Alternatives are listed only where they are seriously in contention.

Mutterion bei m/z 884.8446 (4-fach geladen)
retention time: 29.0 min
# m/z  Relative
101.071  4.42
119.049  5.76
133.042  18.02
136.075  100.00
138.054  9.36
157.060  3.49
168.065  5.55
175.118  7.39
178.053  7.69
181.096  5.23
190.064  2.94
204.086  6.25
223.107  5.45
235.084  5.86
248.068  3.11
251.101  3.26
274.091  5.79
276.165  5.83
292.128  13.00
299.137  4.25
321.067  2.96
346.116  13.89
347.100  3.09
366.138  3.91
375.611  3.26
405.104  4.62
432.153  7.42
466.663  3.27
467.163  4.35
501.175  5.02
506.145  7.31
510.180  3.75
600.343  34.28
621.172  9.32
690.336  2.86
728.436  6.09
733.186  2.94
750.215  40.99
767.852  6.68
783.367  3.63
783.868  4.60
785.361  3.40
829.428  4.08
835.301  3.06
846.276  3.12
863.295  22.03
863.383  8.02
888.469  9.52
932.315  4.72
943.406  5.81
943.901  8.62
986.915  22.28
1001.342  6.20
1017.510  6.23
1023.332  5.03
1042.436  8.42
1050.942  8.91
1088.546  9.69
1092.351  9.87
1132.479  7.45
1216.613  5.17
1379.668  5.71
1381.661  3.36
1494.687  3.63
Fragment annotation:
y1 +R 175.118
y2 +T 276.165
y5 +PQV 600.343
y6 +K 728.436
y7 +C[Carbamidomethyl] 888.469
y8 +E 1017.510
y9 +A 1088.546
y10 +Q 1216.613
y11 +Y 1379.668
y11^2 690.336
y12 +D 1494.687
y13^2 +A 783.367
y14^2 +C[Carbamidomethyl] 863.383
y15^2 +C[Carbamidomethyl] 943.406
y16^2 +S 986.915
y17^2 +Q 1050.942
y18^2 +Y 1132.479
b2 +[Carbamidomethyl]-C[Carbamidomethyl]Q 346.116
b3 +C[Carbamidomethyl] 506.145
b4 +D 621.172
b5 +E 750.215
b6 +L 863.295
b7 +C[Carbamidomethyl] 1023.332
y17-17^2 1042.436
b5-17 733.186
b6-17 846.276
b8-18 1092.351
a1 190.064
a6 835.301
SY-28 internal 223.107
C[Carbamidomethyl]S internal 248.068
SY internal 251.101
YQ internal 292.128
C[Carbamidomethyl]C[Carbamidomethyl] internal 321.067
C[Carbamidomethyl]AD internal 347.100
C[Carbamidomethyl]DE internal 405.104
imm(Q) 101.071
imm(C(cam)) 133.042
imm(Y) 136.075
y13^2 iso1 783.868
y15^2 iso1 943.901
Possible sequences:
#1 [Carbamidomethyl]-C[Carbamidomethyl]QC[Carbamidomethyl]DELC[Carbamidomethyl]SYYQSC[Carbamidomethyl]C[Carbamidomethyl]ADYQAEC[Carbamidomethyl]KPQVTR - 0.75
Precursor neutral mass: 3535.349 Da

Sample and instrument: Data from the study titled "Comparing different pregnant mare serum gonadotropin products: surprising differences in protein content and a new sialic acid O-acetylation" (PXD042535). Biological source: Equus caballus. Recorded for this sample: material: pregnant mare serum gonadotropin product; product: company B. Peptides were produced with trypsin as the protease. Spectra were acquired on Q Exactive.